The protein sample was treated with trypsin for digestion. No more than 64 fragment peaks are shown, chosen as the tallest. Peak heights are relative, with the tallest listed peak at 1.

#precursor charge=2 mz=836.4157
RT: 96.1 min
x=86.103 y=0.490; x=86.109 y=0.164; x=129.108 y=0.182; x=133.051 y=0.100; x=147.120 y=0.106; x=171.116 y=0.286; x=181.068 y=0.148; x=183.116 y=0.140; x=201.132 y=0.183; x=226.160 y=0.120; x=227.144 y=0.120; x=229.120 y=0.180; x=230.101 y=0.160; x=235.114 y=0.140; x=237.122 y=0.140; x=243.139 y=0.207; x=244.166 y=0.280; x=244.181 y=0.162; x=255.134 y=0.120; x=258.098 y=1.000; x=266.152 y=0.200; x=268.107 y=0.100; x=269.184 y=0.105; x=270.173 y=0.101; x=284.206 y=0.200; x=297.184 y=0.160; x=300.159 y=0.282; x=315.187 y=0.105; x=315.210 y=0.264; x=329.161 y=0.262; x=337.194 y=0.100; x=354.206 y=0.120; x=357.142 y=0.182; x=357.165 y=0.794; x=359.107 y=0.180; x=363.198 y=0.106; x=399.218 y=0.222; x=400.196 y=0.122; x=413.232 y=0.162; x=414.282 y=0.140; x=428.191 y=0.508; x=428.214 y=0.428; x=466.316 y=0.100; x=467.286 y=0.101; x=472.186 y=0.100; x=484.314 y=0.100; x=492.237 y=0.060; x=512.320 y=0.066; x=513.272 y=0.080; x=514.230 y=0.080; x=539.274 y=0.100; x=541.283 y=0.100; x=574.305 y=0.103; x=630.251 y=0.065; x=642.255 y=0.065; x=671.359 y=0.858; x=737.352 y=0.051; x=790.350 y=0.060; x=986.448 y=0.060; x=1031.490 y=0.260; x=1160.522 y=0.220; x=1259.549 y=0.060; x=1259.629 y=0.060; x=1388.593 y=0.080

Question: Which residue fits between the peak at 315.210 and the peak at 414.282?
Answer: The interval measures 99.072 and matches valine (V), residue mass 99.068.

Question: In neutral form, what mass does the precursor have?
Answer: Take the m/z, subtract 1.00728, multiply what remains by 2, and you get 1670.817 Da.

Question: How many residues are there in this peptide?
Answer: Length: 15 residues.

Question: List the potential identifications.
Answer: {"LGLEVESC[Carbamidomethyl]IPC[Carbamidomethyl]VAPK": "firm, 99%"}

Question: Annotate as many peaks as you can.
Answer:
- 147.120: y1
- 244.166: y2
- 315.210: y3
- 414.282: y4
- 574.305: y5
- 671.359: y6
- 1031.490: y9
- 1160.522: y10
- 1259.629: y11
- 171.116: b2
- 284.206: b3
- 413.232: b4
- 512.320: b5
- 226.160: y2-H2O
- 227.144: y2-NH3
- 484.314: a5
- 300.159: internal GLE
- 357.165: internal PC[Carbamidomethyl]V

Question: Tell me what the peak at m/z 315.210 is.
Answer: The annotation at m/z 315.210 is y3, which stands for the last 3 residues (APK), charge 1+.

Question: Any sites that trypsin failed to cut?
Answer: No site was missed.

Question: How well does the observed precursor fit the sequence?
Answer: Taking 836.4259 as the calculated m/z, the error equals -12.1 ppm.